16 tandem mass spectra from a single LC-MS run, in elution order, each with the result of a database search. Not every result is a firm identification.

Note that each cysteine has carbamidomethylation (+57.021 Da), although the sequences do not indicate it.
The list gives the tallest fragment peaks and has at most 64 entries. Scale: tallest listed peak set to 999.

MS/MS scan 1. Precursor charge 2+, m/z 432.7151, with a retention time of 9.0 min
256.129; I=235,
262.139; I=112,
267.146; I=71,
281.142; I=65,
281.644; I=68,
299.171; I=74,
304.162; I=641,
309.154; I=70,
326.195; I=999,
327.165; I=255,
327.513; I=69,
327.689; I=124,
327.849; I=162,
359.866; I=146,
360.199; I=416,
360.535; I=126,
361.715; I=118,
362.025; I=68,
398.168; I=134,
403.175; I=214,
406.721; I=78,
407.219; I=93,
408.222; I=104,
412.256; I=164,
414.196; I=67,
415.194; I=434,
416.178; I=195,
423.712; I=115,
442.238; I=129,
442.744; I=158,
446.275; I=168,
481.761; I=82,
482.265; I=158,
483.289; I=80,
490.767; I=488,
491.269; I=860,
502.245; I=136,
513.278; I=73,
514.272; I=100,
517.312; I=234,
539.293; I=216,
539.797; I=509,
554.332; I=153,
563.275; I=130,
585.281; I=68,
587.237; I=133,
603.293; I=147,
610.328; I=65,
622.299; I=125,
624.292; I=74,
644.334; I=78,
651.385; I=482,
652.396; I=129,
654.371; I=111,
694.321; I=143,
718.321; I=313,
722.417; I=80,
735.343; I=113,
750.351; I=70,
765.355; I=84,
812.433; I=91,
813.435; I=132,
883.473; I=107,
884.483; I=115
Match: RMDVTDK
ID confidence: probable
Other candidates: n/a
Share of listed intensity explained: 9%
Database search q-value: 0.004
Labelled peaks: y2 (262.14); b3 (403.18); b4 (502.25); b5 (603.29); b6 (718.32); b5-H2O (585.28); precursor-H2O++ (423.71)
Another precursor seems to contribute: DTPPAGTHATAVR [z=3] - y4 (446.28); y5 (517.31); y6 (654.37); y8 (812.43); y9 (883.47)

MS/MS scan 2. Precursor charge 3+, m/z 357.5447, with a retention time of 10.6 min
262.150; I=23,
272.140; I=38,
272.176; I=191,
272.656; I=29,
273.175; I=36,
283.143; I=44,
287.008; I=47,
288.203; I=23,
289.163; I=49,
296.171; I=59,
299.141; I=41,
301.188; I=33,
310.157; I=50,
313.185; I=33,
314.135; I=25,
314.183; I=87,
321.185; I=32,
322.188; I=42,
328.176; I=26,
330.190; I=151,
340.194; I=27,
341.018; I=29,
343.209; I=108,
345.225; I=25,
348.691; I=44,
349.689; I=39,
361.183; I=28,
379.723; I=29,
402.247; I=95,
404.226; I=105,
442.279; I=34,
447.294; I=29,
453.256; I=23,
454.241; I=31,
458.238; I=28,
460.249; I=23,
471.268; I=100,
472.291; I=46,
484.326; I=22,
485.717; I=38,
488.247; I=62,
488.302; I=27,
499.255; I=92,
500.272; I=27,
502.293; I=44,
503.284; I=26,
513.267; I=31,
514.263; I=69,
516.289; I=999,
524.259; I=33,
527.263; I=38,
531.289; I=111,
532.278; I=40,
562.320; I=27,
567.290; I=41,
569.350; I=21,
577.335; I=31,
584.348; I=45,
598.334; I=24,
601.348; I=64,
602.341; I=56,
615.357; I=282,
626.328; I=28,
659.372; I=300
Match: ALGAVPDTAKK
ID confidence: probable
Other candidates: n/a
Share of listed intensity explained: 15%
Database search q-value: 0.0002
Labelled peaks: y4 (447.29); y5 (562.32); y6 (659.37); y6++ (330.19); y7++ (379.72); y9+++ (296.17); b4 (313.19); y5-H2O++ (272.66); y6-H2O++ (321.19)

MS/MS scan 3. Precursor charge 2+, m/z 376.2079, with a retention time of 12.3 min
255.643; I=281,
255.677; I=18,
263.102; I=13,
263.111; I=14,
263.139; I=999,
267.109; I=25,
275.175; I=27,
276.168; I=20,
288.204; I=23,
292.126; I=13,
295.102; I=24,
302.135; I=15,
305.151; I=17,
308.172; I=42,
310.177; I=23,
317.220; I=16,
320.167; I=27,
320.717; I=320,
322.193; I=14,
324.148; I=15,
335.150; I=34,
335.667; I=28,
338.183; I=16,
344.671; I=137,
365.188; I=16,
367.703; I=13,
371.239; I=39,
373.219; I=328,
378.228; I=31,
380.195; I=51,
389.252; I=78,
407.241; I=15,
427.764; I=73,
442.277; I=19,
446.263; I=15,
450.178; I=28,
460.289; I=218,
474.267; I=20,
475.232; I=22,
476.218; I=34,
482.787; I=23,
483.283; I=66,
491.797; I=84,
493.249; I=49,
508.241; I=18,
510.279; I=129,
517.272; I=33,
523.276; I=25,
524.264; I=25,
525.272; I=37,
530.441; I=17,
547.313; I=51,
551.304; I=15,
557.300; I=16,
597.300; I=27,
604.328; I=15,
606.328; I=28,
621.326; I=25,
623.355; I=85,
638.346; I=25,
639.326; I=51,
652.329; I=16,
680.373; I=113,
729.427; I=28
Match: AGYATLR
ID confidence: probable
Other candidates: n/a
Share of listed intensity explained: 15%
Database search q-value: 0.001
Labelled peaks: y2 (288.20); y3 (389.25); y4 (460.29); y5 (623.36); y6 (680.37); b3 (292.13); y3-H2O (371.24); y4-H2O (442.28); y5-NH3 (606.33)

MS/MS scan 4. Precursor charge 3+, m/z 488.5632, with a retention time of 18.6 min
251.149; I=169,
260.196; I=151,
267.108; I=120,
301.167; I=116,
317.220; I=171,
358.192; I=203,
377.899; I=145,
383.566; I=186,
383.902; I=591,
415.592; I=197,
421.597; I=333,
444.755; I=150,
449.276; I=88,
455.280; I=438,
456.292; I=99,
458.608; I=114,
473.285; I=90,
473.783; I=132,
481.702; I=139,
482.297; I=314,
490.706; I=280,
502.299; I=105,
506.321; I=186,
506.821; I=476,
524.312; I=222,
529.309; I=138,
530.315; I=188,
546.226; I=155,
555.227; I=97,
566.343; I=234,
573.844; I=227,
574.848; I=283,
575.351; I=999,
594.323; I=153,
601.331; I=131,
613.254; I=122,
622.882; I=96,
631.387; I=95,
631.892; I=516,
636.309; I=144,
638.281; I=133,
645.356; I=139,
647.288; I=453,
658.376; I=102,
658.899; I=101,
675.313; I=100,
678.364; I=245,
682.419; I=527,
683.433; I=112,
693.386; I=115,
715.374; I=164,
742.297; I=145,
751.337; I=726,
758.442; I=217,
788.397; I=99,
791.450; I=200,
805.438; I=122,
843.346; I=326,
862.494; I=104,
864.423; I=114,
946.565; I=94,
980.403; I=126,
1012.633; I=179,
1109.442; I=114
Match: AVAIEHTEFMCR
ID confidence: secure
Other candidates: n/a
Share of listed intensity explained: 15%
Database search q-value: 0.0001
Labelled peaks: y4 (613.25); y5 (742.30); y6 (843.35); y7 (980.40); y7++ (490.71); y8 (1109.44); y8++ (555.23); y10++ (647.29); y7-H2O++ (481.70); y8-H2O++ (546.23); y10-H2O++ (638.28)

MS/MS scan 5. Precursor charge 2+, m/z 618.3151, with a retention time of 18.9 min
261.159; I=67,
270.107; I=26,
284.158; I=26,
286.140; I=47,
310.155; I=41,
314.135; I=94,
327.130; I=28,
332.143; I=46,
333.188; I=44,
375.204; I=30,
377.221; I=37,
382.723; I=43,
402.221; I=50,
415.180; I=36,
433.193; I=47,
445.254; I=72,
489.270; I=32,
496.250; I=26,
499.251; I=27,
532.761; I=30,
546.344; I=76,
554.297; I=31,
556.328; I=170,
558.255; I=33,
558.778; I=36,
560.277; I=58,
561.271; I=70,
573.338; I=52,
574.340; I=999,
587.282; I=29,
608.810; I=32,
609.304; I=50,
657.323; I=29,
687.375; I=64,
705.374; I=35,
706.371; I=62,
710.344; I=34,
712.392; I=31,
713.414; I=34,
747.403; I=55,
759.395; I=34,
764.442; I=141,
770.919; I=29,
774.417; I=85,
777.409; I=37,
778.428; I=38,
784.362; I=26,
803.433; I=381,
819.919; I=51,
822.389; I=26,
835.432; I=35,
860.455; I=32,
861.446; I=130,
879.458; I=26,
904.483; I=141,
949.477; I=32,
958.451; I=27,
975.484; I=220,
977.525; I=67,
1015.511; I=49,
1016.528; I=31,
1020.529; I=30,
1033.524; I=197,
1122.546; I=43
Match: TTETPSLEMVK
ID confidence: secure
Other candidates: n/a
Share of listed intensity explained: 27%
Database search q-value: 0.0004
Labelled peaks: y3 (377.22); y7 (803.43); y7++ (402.22); y8 (904.48); y9 (1033.52); b3 (332.14); b4 (433.19); y9-H2O (1015.51); y10-H2O++ (558.78); b3-H2O (314.14); b4-H2O (415.18); precursor-H2O++ (609.30); TPS internal (286.14); PSLEM internal (558.26); PSLEMV internal (657.32)

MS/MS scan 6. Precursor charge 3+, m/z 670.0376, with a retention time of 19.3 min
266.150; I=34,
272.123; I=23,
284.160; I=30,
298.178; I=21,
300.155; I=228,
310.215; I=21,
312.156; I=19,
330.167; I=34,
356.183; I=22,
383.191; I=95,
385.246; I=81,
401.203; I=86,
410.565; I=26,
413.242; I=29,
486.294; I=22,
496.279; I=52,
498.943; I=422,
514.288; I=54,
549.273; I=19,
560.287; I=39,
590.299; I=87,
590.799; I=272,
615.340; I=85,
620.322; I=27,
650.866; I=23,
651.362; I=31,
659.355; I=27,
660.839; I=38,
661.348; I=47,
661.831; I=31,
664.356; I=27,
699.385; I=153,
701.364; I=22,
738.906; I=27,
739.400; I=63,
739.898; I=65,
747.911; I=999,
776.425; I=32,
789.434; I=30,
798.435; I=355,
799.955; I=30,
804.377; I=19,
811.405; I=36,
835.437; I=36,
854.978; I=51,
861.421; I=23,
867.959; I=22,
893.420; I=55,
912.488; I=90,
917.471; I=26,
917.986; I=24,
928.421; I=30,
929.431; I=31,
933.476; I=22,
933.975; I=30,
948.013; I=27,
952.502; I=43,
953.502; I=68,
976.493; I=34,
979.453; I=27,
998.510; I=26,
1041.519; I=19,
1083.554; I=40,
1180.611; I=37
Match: IADITPPAPAAAPPPRAPER
ID confidence: probable
Other candidates: n/a
Share of listed intensity explained: 56%
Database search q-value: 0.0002
Labelled peaks: y12++ (615.34); y14++ (699.39); y15++ (747.91); y16++ (798.44); y17++ (854.98); y18++ (912.49); y19++ (948.01); b3 (300.16); b4 (413.24); b5 (514.29); y15-H2O++ (738.91); y15-NH3++ (739.40); y16-H2O++ (789.43); b5-H2O (496.28); a4 (385.25); a5 (486.29); precursor-NH3+++ (664.36); PPA internal (266.15); DIT-H2O internal (312.16); DIT internal (330.17); ADIT internal (401.20); y15-NH3++ isotope (739.90)

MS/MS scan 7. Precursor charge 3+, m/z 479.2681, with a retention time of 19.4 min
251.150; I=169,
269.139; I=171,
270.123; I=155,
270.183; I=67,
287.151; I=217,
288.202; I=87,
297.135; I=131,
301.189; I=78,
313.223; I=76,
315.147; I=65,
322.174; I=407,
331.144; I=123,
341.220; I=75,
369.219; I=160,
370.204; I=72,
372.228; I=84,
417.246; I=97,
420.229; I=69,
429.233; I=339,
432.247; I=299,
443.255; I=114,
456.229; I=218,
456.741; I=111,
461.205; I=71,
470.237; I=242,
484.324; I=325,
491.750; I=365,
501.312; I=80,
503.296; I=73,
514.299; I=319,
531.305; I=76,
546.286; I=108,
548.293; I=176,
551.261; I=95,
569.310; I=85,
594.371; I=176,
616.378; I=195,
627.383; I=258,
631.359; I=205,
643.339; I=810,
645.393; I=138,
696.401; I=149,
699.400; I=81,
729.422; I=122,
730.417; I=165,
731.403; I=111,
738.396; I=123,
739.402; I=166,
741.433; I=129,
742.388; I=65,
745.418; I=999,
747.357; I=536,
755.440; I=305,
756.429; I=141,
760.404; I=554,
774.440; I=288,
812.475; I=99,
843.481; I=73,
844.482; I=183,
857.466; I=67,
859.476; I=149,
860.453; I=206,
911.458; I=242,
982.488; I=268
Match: AGVLLAGDGLHPSTK
ID confidence: probable
Other candidates: n/a
Share of listed intensity explained: 16%
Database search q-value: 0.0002
Labelled peaks: y4 (432.25); y5 (569.31); y7 (739.40); y7++ (370.20); y9 (911.46); y9++ (456.23); y10 (982.49); y10++ (491.75); y11++ (548.29); b4 (341.22); a4 (313.22)

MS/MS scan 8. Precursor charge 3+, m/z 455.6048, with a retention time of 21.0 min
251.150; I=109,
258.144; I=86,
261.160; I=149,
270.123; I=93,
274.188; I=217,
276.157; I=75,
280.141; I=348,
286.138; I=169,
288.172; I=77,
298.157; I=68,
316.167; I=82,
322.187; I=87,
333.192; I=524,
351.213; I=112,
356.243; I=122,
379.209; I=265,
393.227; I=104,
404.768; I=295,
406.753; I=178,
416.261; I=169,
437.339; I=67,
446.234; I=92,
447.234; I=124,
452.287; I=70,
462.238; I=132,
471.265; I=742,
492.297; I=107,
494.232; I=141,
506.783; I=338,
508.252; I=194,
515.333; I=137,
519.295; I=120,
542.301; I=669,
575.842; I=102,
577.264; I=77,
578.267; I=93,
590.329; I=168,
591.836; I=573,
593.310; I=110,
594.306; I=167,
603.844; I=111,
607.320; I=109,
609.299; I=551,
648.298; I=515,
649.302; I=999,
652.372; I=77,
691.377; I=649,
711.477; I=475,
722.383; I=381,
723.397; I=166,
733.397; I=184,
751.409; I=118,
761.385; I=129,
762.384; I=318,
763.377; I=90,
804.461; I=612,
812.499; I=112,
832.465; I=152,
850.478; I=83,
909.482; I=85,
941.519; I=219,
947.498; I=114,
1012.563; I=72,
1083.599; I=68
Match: TLLKDAAHVAAVR
ID confidence: probable
Other candidates: n/a
Share of listed intensity explained: 8%
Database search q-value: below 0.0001
Labelled peaks: y2 (274.19); y4 (416.26); y5 (515.33); y9 (909.48); y10++ (519.30); y11++ (575.84); b8 (850.48); b8-H2O (832.47)
Another precursor seems to contribute: FLADWEK [z=2] - b2 (261.16); y2 (276.16); y3 (462.24); y4 (577.26); y5 (648.30); y6 (761.39)

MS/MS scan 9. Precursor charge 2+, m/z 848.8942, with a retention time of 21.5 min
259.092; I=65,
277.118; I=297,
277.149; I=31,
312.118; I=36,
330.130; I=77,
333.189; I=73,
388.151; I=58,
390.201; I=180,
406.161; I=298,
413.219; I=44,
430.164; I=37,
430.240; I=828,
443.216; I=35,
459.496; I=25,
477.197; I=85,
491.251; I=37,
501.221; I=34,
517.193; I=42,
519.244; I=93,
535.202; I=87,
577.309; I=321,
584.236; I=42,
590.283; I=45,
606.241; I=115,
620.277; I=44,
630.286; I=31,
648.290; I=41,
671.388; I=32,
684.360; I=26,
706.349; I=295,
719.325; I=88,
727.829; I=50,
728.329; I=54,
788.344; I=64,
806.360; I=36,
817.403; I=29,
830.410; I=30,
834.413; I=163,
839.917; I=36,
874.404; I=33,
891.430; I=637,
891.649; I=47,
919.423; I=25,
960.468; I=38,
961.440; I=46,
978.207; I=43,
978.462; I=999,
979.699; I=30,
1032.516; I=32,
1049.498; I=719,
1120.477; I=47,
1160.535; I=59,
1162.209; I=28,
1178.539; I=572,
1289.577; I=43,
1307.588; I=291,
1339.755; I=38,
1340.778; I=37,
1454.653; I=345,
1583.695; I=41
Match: IEFEEASGQEFPSAR
ID confidence: secure
Other candidates: n/a
Share of listed intensity explained: 88%
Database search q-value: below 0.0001
Labelled peaks: y3 (333.19); y4 (430.24); y5 (577.31); y6 (706.35); y7 (834.41); y8 (891.43); y9 (978.46); y10 (1049.50); y11 (1178.54); y12 (1307.59); y13 (1454.65); y13++ (727.83); y14 (1583.70); b3 (390.20); b4 (519.24); b5 (648.29); b6 (719.33); b7 (806.36); b10 (1120.48); y8-NH3 (874.40); y9-NH3 (961.44); y11-H2O (1160.54); y12-H2O (1289.58); b7-H2O (788.34); a4 (491.25); EE internal (259.09); EF internal (277.12); EEA-H2O internal (312.12); EEA internal (330.13); EFE-H2O internal (388.15); EFE internal (406.16); FEEA internal (477.20); EFEE internal (535.20); y13++ isotope (728.33)

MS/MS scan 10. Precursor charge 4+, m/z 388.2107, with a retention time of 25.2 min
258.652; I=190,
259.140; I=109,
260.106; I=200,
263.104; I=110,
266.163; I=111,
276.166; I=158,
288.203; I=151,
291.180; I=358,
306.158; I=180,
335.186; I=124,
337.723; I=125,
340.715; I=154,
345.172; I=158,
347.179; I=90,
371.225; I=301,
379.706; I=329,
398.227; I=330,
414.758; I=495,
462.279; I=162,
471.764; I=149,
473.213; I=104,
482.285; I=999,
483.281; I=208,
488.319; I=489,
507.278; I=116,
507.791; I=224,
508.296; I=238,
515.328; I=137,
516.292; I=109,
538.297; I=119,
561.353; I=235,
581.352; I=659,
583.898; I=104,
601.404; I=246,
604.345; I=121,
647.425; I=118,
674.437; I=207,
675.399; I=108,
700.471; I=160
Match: NLHAATFDVVGHLR
ID confidence: probable
Other candidates: n/a
Share of listed intensity explained: 33%
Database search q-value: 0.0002
Labelled peaks: y2 (288.20); y4 (482.29); y5 (581.35); y5++ (291.18); y6++ (340.72); y7++ (398.23); y8++ (471.76); b3-H2O (347.18)

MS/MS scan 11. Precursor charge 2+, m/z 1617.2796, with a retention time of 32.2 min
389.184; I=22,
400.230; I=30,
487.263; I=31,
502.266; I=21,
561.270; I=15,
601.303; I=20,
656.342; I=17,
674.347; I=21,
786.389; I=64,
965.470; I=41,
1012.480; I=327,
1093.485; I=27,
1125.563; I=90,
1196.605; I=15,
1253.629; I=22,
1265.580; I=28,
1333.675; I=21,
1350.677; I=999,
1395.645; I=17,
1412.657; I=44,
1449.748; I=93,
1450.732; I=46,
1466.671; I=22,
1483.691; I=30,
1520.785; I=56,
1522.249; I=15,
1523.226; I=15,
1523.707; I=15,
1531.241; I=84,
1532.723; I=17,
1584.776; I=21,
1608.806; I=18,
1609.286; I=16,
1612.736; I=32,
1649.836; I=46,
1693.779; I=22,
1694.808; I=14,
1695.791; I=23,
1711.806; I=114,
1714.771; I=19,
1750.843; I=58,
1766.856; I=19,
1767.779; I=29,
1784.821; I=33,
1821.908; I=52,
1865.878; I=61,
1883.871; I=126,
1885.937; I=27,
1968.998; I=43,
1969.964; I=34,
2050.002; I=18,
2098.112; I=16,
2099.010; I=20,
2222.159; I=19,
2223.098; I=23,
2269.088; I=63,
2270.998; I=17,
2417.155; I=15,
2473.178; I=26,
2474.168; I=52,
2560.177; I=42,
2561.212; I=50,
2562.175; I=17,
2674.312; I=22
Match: TAPGAYLSGFGNEFATEAVPGALPEGQNSPQR
ID confidence: secure
Other candidates: n/a
Share of listed intensity explained: 79%
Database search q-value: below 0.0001
Labelled peaks: y3 (400.23); y4 (487.26); y5 (601.30); y7 (786.39); y9 (1012.48); y10 (1125.56); y11 (1196.61); y12 (1253.63); y13 (1350.68); y14 (1449.75); y15 (1520.79); y16 (1649.84); y18 (1821.91); y19 (1969.00); y22 (2269.09); y24 (2473.18); y25 (2560.18); y30++ (1531.24); b6 (561.27); b7 (674.35); b10 (965.47); b13 (1265.58); b14 (1412.66); b15 (1483.69); b18 (1784.82); b19 (1883.87); y13-NH3 (1333.68); y30-H2O++ (1522.25); b7-H2O (656.34); b14-NH3 (1395.65); b15-NH3 (1466.67); b17-H2O (1695.79); b18-NH3 (1767.78); b19-H2O (1865.88); PGAY internal (389.18); PGAYL internal (502.27); y24 isotope (2474.17)

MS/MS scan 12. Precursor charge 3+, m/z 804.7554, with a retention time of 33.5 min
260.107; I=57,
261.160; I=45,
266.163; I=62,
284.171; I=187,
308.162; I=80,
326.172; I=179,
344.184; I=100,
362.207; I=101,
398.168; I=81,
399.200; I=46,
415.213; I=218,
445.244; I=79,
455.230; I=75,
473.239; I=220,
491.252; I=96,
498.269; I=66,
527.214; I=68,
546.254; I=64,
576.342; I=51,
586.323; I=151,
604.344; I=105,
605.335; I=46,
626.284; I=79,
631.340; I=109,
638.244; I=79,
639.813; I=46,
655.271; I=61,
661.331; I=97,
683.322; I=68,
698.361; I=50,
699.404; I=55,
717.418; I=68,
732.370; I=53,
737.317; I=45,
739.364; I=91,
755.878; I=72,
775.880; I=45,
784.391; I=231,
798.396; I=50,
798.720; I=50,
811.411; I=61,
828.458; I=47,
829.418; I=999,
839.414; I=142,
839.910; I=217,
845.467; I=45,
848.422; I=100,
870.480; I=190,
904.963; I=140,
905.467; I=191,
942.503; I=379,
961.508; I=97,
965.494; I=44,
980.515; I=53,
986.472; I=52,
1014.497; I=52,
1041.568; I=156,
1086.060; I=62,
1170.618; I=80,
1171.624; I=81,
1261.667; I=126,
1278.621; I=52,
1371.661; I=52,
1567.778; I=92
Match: ELTFLLQGPDQEVLPAYVDHK
ID confidence: secure
Other candidates: n/a
Share of listed intensity explained: 77%
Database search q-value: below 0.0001
Labelled peaks: y2 (284.17); y3 (399.20); y4 (498.27); y5 (661.33); y6 (732.37); y7 (829.42); y7++ (415.21); y8 (942.50); y9 (1041.57); y10 (1170.62); y13++ (755.88); y14 (1567.78); y14++ (784.39); y15++ (848.42); y16++ (904.96); y17++ (961.51); b3 (344.18); b4 (491.25); b5 (604.34); b6 (717.42); b7 (845.47); b12 (1371.66); y2-H2O (266.16); y7-H2O (811.41); y12-H2O++ (698.36); y14-NH3++ (775.88); y15-H2O++ (839.41); y15-NH3++ (839.91); b3-H2O (326.17); b4-H2O (473.24); b5-H2O (586.32); b6-H2O (699.40); b7-NH3 (828.46); a5 (576.34); FL internal (261.16); LTF internal (362.21); QGPD internal (398.17); LPAY internal (445.24); PAYVD internal (546.25); y16++ isotope (905.47); y10 isotope (1171.62)

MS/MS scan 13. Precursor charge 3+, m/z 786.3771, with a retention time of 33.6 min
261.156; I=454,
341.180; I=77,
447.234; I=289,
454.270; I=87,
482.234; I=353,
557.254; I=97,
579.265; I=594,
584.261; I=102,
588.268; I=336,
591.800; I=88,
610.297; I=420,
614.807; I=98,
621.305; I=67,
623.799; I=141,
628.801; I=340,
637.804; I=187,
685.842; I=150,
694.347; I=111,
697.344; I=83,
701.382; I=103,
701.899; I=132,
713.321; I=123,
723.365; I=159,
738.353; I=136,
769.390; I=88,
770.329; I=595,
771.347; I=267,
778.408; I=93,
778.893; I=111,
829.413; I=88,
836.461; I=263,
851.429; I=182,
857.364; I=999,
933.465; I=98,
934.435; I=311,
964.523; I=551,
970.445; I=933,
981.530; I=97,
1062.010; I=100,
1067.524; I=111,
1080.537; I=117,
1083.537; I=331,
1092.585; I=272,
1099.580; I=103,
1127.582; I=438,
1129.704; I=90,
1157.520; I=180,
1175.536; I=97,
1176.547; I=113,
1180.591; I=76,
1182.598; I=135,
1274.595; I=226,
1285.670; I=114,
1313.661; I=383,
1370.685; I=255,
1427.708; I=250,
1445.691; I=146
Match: YADQDKVNPGSVILSGEMMFR
ID confidence: secure
Other candidates: n/a
Share of listed intensity explained: 50%
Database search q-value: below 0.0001
Labelled peaks: y4 (584.26); y5 (713.32); y6 (770.33); y7 (857.36); y8 (970.45); y9 (1083.54); y10 (1182.60); y10++ (591.80); y14++ (769.39); y19++ (1062.01); b8 (934.44); b11 (1175.54); b11++ (588.27); b12 (1274.60); b12++ (637.80); b13++ (694.35); b11-H2O (1157.52); b11-H2O++ (579.27); b12-H2O++ (628.80); b13-NH3 (1370.69); b13-NH3++ (685.84); PGSV internal (341.18); b11 isotope (1176.55)

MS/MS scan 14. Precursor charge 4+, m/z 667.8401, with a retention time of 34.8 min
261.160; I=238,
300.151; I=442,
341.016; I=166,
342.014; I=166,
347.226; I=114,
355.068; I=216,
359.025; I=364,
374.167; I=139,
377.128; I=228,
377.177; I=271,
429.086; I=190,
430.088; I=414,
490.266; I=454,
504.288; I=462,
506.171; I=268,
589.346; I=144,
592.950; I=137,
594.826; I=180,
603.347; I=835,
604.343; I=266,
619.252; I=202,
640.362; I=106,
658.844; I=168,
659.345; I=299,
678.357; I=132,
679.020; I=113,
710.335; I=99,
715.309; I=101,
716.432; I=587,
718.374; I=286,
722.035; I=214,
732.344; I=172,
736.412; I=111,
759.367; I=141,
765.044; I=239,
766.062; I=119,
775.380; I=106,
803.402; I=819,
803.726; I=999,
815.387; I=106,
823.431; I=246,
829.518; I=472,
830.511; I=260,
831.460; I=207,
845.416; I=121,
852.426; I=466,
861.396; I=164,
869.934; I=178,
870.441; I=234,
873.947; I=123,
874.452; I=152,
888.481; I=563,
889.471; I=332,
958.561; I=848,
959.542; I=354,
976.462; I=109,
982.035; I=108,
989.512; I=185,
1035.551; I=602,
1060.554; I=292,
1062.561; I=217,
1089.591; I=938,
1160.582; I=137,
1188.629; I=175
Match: LFDEMASKCDALVKADADVLESIK
ID confidence: uncertain
Other candidates: LFDEMASKCDALVKADADVIESIK (uncertain)
The sequence fits with Ile and with Leu.
Labelled peaks, assuming the first: y3 (347.23); y5 (589.35); y9 (989.51); y10 (1060.55); y11 (1188.63); y11++ (594.83); y14++ (736.41); y16++ (873.95); y19+++ (678.36); y20+++ (722.04); y21+++ (765.04); y22+++ (803.40); y23+++ (852.43); b2 (261.16); b22+++ (803.73); b13-NH3++ (732.34); y16++ isotope (874.45)
Another precursor seems to contribute: DAIFGLDVPLM[Oxidation]K [z=2] - y5 (603.35); y6 (718.37); y7 (831.46); y8 (888.48); y9 (1035.55)

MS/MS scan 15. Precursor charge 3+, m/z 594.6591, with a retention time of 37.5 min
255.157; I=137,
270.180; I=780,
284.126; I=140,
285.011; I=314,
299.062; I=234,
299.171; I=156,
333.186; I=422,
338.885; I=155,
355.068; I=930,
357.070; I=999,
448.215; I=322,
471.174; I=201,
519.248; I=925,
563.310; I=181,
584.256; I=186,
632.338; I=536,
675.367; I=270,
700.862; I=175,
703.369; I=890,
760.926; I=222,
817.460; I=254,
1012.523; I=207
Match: GLVLPEEDLLALADTGR
ID confidence: probable
Other candidates: n/a
Share of listed intensity explained: 47%
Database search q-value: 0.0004
Labelled peaks: y3 (333.19); y4 (448.22); y5 (519.25); y6 (632.34); y7 (703.37); b3 (270.18); PEEDL internal (584.26)

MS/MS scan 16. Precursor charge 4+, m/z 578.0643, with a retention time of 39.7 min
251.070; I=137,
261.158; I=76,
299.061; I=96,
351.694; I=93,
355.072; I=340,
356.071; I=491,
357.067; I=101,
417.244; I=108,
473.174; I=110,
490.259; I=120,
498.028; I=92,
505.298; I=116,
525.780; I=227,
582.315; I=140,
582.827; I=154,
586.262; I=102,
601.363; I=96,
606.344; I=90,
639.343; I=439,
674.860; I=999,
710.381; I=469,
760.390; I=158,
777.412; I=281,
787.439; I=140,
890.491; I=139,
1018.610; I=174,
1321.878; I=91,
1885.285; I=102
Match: [Gln->pyro-Glu]-QPAAVHALAHAINAALGNTGTTVK
ID confidence: probable
Other candidates: n/a
Share of listed intensity explained: 58%
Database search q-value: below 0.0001
Labelled peaks: y5 (505.30); y6 (606.34); y8 (777.41); y9 (890.49); b10++ (490.26); b11++ (525.78); b12++ (582.32); b13++ (639.34); b14++ (674.86); b15++ (710.38); y7-H2O++ (351.69); y8-NH3 (760.39)

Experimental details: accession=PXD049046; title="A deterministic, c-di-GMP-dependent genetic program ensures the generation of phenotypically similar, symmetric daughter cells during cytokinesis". The sample analysed here came from Myxococcus xanthus. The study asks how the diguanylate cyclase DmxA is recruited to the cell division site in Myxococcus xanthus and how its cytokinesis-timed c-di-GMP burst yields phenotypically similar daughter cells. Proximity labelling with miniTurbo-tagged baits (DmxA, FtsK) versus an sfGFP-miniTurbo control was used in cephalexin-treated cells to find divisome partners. Cells with biotin 100 µM and cephalexin 35 µg/ml for 4 h; RIPA lysis, streptavidin bead enrichment, on-bead trypsin digest, C18 desalting; nanoLC C18 40 min gradient, Orbitrap Exploris 480, data-dependent acquisition. The proteins underwent trypsin digestion. The peptide ions were fragmented by HCD; the mass spectrometer was Orbitrap Exploris 480.